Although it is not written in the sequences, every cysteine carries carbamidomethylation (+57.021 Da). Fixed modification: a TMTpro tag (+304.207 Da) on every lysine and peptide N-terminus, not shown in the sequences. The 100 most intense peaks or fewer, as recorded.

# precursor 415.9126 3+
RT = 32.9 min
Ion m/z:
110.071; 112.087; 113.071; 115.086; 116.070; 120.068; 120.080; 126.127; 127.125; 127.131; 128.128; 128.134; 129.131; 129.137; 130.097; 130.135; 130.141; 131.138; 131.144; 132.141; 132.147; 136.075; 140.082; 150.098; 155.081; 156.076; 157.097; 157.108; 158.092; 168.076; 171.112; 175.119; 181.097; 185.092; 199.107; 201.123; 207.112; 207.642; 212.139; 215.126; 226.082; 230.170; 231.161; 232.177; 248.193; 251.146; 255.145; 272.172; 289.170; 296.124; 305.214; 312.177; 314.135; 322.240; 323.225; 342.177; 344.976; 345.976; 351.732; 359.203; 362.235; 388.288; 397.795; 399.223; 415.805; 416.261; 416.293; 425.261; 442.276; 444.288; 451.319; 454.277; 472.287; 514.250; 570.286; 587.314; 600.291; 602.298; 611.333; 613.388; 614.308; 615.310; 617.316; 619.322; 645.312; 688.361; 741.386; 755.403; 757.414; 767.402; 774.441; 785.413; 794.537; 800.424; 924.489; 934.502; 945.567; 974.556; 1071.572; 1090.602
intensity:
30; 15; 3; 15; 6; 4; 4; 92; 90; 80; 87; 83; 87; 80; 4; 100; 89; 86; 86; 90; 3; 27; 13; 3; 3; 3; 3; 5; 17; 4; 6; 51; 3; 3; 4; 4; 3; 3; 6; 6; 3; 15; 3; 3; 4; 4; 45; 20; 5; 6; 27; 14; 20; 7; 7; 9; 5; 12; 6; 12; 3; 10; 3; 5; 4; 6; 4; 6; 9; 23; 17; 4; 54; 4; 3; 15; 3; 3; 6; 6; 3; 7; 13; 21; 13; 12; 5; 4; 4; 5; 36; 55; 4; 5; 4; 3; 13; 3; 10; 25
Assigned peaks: 175.12: y1+ +R, 272.17: y2+ +P, 359.20: y3+ +S, 472.29: y4+ +I, 587.31: y5+ +D, 688.36: y6+ +T, 785.41: y7+ +P, 231.16: b1++ +R, 774.44: b4+ +PTD, 974.56: b6+ +IS, 157.11: y1-H2O+, 158.09: y1-NH3+, 255.15: y2-NH3+, 342.18: y3-NH3+, 454.28: y4-H2O+, 570.29: y5-NH3+, 767.40: y7-H2O+, 757.41: b4-NH3+, 296.12: int(PTD-H2O), 314.14: int(PTD), 514.25: int(PTDIS), 112.09: imm R-NH3, 305.21: cleaved tag, 126.13: tag reporter, 127.13: tag reporter, 127.13: tag reporter, 128.13: tag reporter, 128.13: tag reporter, 129.13: tag reporter, 129.14: tag reporter, 130.14: tag reporter, 130.14: tag reporter, 131.14: tag reporter, 131.14: tag reporter, 132.14: tag reporter, 132.15: tag reporter
Call: RPTDISPR
Chance of being right: 99%
Modified residues: only the fixed ones; Chemical formula: C47[13C]7H93N15[15N]2O16; Bond coverage: 7 of 7; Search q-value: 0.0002; Precursor neutral mass: 1244.716 Da; Residues the ladder does not order: none

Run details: The origin of the sample is Mus musculus. The sample: material: chondrocytes; extract: total protein (unenriched); fraction: 10. The proteins were cleaved with trypsin. Data acquired on Orbitrap Fusion Lumos.